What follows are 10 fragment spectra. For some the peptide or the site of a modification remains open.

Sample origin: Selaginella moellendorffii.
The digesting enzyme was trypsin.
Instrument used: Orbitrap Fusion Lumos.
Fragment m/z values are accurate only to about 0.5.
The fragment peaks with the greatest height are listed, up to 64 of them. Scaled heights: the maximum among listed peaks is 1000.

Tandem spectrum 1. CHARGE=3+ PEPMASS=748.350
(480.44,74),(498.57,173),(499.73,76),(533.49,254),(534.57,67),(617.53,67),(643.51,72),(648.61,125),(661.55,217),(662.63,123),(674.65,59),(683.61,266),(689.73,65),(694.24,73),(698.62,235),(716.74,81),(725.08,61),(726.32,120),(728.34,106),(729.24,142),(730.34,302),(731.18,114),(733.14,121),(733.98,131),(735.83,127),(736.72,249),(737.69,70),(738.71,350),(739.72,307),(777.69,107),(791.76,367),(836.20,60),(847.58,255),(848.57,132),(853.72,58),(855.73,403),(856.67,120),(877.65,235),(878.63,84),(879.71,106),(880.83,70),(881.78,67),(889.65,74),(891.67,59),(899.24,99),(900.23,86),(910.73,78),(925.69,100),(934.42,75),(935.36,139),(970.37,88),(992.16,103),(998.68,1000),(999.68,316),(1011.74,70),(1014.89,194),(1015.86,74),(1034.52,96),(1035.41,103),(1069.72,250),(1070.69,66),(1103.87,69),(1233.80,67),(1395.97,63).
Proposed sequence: FITKEEEPEEYWQSAAER with an M+1 precursor [secure, 99%]
Mods: none
Calculated mass: 2241.0226 Da
Bond coverage: 8 of 17
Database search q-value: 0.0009
Matched peaks: 533.49 (y5); 534.57 (y5 13C); 643.51 (y6-H2O); 661.55 (y6); 662.63 (y6 13C); 674.65 (y11-H2O^2+); 683.61 (y11^2+); 698.62 (b11^2+); 791.76 (b12^2+); 847.58 (y7); 848.57 (y7 13C); 855.73 (b13^2+); 877.65 (b7); 878.63 (b7 13C); 899.24 (b14^2+); 925.69 (b15-H2O^2+); 970.37 (b16^2+); 1034.52 (b17^2+); 1103.87 (b9); 1395.97 (b11)

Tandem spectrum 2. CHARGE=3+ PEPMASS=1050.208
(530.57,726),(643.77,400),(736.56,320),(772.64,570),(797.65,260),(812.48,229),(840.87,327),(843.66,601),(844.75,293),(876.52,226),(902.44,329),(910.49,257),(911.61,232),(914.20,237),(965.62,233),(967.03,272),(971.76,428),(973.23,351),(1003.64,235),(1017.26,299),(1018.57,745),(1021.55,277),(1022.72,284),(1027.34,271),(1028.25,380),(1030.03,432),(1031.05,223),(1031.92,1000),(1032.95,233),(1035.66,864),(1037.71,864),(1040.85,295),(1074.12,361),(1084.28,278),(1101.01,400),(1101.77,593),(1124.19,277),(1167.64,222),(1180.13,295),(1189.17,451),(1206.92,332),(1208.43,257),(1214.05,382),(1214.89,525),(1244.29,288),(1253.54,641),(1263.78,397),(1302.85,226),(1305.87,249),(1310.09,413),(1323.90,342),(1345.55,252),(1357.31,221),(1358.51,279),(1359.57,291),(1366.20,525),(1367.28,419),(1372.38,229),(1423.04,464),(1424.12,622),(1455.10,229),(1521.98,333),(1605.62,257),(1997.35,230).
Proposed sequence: SQDYEIGDGTTGVVVTAGALLEQAEILLER with an M+1 precursor [favoured, 80%]; alternatively SQ[Deamidated]DYEIGDGTTGVVVTAGALLEQAEILLER [outside chance, 5%]
A deamidated peptide is hard to tell from a heavier isotope of the unmodified one.
Matched peaks for the first candidate: 530.57 (y4); 643.77 (y5); 736.56 (b6); 772.64 (y6); 843.66 (y7); 844.75 (y7 13C); 965.62 (b9); 971.76 (y8); 1101.01 (y9); 1167.64 (b11); 1206.92 (y24^2+); 1214.05 (y10); 1244.29 (b25-H2O^2+); 1253.54 (b25^2+); 1305.87 (b13-H2O); 1310.09 (b26^2+); 1323.90 (b13); 1423.04 (b28^2+ or b14); 1455.10 (y13); 1521.98 (b15)

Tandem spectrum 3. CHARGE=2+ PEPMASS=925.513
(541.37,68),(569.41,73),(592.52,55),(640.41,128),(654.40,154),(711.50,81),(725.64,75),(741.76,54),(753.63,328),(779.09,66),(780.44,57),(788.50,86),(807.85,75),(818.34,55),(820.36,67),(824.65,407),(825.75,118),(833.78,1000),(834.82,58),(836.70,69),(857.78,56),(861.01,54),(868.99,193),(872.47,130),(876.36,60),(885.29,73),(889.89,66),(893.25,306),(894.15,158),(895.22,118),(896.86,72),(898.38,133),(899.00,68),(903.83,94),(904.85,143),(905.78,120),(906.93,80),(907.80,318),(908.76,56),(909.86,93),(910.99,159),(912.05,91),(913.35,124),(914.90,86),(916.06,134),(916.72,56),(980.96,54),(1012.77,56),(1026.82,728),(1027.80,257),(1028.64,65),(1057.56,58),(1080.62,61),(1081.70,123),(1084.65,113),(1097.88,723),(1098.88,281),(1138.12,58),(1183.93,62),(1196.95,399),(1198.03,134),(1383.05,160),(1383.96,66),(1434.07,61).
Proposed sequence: IAPDAWVAPNATLIGNVK [probable, 90%]
Mods: none
Calculated mass: 1849.0098 Da
Bond coverage: 6 of 17
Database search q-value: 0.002
Matched peaks: 654.40 (b6); 725.64 (a7); 753.63 (b7); 824.65 (b8); 825.75 (b8 13C); 833.78 (y16^2+); 916.72 (prec-H2O^2+); 1026.82 (y10); 1027.80 (y10 13C); 1097.88 (y11); 1098.88 (y11 13C); 1196.95 (y12); 1198.03 (y12 13C); 1383.05 (y13); 1383.96 (y13 13C); 1434.07 (b14)

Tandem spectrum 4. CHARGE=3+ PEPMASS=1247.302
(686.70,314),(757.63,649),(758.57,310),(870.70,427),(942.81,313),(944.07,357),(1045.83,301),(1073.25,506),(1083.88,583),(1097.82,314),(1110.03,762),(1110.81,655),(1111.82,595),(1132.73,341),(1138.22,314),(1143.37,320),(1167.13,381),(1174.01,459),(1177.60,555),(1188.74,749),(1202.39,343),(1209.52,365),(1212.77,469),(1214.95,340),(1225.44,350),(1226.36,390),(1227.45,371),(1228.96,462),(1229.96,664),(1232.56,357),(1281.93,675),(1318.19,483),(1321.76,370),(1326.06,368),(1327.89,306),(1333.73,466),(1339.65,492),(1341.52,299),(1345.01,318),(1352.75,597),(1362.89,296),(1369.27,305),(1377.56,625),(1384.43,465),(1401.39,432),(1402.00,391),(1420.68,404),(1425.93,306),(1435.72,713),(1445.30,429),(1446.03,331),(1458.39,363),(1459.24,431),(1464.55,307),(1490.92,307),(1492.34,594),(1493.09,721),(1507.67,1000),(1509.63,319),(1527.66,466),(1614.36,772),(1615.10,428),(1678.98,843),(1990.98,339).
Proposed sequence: AAAAVEGGVVLLETIAEDSSKEEGSGN[Deamidated]AGGVIAPAEIEK [uncertain, 60%]
Matched peaks: 686.70 (y6); 757.63 (y7); 758.57 (y7 13C); 870.70 (y8); 942.81 (b20^2+); 1083.88 (y11); 1138.22 (y23^2+); 1174.01 (y24^2+); 1281.93 (b14); 1402.00 (y28^2+); 1435.72 (b31^2+); 1458.39 (y29^2+); 1492.34 (b32^2+); 1614.36 (y33^2+); 1678.98 (y34^2+)

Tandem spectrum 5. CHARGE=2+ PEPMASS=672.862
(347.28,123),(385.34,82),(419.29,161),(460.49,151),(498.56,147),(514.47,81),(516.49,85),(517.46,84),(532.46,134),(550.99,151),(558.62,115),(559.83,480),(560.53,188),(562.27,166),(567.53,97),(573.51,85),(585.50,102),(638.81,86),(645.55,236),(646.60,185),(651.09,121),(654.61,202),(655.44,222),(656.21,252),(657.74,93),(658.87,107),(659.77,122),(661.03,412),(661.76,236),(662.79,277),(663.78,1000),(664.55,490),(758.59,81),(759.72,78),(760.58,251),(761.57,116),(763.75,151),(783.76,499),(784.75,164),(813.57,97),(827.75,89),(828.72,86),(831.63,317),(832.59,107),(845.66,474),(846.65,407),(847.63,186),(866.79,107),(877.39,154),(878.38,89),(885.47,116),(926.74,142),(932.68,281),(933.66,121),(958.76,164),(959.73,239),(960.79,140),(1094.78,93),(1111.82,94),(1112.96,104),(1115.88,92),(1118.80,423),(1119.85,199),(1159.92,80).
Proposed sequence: DNNW[Dioxidation]PLLLISK [probable, 85%]
Mods: dioxidation on W4
Calculated mass: 1343.7085 Da
Bond coverage: 5 of 10
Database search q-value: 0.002
Matched peaks: 347.28 (y3); 460.49 (y4); 558.62 (y9^2+); 562.27 (b4); 573.51 (y5); 663.78 (prec-H2O^2+); 783.76 (y7); 784.75 (y7 13C); 885.47 (b7)

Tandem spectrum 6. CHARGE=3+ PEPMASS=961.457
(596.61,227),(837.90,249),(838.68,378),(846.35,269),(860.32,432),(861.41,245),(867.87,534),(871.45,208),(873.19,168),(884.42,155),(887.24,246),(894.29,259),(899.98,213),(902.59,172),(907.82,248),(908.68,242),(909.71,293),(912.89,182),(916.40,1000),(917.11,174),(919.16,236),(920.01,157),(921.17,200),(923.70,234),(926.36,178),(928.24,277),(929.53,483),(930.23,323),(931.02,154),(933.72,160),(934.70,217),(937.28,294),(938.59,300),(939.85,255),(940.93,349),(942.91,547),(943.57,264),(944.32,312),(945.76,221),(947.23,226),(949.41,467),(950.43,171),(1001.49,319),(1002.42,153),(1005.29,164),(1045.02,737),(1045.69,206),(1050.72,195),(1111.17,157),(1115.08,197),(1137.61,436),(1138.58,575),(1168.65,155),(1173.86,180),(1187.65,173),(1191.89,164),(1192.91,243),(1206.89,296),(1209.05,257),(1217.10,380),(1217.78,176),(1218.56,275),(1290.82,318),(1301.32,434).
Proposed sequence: unassigned

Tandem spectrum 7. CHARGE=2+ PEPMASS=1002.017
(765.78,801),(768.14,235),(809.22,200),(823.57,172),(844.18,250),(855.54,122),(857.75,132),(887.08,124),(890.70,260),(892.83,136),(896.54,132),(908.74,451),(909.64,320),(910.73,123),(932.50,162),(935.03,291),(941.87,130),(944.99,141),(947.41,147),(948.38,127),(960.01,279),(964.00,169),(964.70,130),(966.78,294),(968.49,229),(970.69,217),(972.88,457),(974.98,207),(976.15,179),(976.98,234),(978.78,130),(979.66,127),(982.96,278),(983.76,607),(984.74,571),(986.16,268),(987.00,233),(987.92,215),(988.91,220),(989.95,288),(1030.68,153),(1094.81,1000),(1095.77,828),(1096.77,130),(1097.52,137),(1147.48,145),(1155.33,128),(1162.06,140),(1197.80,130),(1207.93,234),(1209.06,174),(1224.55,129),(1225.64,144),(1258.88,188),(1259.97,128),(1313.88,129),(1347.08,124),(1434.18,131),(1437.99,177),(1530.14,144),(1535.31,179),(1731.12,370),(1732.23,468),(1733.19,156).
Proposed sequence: GGGVDSPPQLPPTAEVLDPR with an M+1 precursor [outside chance, 35%]
Matched peaks: 765.78 (y14^2+); 809.22 (y15^2+); 890.70 (b10-H2O); 908.74 (b10); 909.64 (b10 13C); 1094.81 (y10); 1095.77 (y10 13C); 1207.93 (y11); 1209.06 (y11 13C); 1530.14 (y14); 1731.12 (b18); 1732.23 (y16); 1733.19 (y16 13C)

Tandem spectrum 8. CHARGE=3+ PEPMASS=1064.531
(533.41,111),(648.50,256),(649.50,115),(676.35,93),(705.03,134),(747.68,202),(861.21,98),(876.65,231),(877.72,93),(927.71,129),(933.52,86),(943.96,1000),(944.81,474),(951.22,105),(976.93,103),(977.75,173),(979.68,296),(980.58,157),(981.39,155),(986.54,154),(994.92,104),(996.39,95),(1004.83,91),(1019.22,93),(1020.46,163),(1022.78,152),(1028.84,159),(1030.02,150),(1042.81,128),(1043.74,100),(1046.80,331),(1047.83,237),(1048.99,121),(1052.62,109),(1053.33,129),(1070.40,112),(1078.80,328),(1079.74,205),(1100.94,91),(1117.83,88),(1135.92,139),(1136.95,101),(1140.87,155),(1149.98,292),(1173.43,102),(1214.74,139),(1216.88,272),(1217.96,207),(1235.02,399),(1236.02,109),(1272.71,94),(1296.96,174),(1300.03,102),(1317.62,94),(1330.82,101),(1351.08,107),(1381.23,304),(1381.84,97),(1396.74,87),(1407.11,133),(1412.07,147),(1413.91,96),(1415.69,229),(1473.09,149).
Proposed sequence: LTGSTVYQTALVDQW[Trp->Kynurenin]IDFATTEVDTSLGR [favoured, 75%]
Matched peaks: 533.41 (y5); 648.50 (y6); 649.50 (y6 13C); 747.68 (y7); 876.65 (y8); 877.72 (y8 13C); 977.75 (y9); 979.68 (y17^2+); 1022.78 (b10); 1078.80 (y10); 1079.74 (y10 13C); 1117.83 (b11-H2O); 1135.92 (b11); 1136.95 (b11 13C); 1149.98 (b21-H2O^2+ or y11); 1216.88 (b12-H2O); 1217.96 (b12-H2O 13C); 1235.02 (b12); 1296.96 (y12); 1317.62 (y23^2+)

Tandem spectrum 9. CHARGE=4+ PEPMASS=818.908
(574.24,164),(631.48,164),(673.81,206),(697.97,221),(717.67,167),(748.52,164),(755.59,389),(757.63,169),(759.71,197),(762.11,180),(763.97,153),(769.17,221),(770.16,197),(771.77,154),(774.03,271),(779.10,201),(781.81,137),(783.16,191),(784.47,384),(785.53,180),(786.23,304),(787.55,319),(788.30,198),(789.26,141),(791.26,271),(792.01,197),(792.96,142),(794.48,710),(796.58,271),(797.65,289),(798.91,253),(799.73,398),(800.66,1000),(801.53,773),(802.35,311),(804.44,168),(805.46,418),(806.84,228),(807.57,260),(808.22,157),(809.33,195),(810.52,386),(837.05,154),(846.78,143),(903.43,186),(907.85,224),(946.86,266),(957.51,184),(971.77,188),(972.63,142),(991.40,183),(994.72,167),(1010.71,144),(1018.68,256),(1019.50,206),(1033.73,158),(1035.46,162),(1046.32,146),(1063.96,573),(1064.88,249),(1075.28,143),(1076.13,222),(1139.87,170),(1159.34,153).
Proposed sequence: none found

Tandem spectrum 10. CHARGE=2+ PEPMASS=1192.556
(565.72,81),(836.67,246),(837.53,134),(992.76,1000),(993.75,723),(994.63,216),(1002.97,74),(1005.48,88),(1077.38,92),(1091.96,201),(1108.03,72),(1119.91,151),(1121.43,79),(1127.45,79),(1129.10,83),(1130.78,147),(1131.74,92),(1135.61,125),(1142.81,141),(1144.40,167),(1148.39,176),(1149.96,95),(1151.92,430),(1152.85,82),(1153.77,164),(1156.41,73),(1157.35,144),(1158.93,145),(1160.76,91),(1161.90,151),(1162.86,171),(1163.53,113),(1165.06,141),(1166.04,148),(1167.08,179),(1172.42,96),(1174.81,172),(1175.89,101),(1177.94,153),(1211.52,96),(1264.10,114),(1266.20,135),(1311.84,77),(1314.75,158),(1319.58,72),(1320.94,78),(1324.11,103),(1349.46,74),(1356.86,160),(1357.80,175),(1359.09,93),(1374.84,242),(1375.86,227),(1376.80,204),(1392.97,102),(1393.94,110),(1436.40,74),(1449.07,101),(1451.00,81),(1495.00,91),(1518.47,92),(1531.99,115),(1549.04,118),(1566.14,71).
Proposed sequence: unassigned